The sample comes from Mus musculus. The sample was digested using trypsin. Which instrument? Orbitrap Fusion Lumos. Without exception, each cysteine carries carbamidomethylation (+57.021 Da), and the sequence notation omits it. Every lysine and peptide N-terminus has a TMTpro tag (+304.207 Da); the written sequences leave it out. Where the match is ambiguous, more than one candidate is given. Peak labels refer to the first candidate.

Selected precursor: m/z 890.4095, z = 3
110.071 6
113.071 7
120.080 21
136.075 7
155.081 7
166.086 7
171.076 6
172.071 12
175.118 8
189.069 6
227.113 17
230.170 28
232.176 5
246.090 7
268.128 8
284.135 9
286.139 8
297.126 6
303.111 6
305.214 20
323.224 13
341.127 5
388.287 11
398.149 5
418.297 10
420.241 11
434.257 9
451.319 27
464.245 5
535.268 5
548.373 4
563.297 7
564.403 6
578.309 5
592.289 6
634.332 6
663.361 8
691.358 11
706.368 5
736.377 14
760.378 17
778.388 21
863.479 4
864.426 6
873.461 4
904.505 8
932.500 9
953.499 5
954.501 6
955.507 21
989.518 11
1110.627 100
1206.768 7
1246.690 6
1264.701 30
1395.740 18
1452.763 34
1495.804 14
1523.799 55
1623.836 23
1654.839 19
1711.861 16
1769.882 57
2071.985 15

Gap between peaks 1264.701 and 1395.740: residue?
The step is 131.039; methionine (M) has residue mass 131.040 and matches it.

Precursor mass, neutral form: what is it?
2668.207 Da. Working: subtract the proton mass 1.00728 from the m/z, then multiply by 3.

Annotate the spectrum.
120.080 [imm(F)], 166.086 [y1], 172.071 [int(GGG)], 246.090 [int(GMG)], 297.126 [y2], 303.111 [int(GGMG)], 305.214 [intact tag], 434.257 [b1], 563.297 [b2], 1110.627 [b4], 1246.690 [b6-H2O], 1264.701 [b6], 1395.740 [b7], 1452.763 [b8], 1495.804 [a9], 1523.799 [b9], 1654.839 [b10], 1711.861 [b11]

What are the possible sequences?
EEKDPGMGAMGGMGGGMGGGMF
Conf.: confident, 99%
Lower-ranked matches: n/a

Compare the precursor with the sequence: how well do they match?
The calculated m/z comes out at 890.4097, for an error of -0.2 ppm.

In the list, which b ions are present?
b1, b2, b4, b6, b7, b8, b9, b10 and b11.

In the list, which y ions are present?
y1 and y2.

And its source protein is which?
60 kDa heat shock protein, mitochondrial (Hspd1, P63038), residues 552 to 573.